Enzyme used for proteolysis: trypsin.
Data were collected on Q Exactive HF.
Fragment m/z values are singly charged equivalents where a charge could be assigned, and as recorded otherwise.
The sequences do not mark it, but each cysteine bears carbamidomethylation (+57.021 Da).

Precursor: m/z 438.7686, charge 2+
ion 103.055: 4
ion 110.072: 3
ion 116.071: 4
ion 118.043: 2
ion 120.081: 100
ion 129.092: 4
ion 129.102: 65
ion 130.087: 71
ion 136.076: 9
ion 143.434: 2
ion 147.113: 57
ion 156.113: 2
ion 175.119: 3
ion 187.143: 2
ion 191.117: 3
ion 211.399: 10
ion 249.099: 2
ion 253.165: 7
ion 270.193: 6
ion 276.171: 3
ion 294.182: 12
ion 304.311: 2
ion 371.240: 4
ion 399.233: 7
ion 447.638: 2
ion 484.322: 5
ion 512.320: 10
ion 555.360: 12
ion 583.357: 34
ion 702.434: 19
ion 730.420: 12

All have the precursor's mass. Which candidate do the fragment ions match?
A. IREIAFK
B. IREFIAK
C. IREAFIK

Best fit: A
Totals of matched b and y ions: 7 for A, 4 for B and 4 for C.

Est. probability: 99%
Peak labels:
147.113: y1
294.182: y2
270.193: b2
399.233: b3
512.320: b4
583.357: b5
730.420: b6
129.102: y1-H2O
130.087: y1-NH3
276.171: y2-H2O
253.165: b2-NH3
371.240: a3
484.322: a4
555.360: a5
702.434: a6
120.081: Imm-F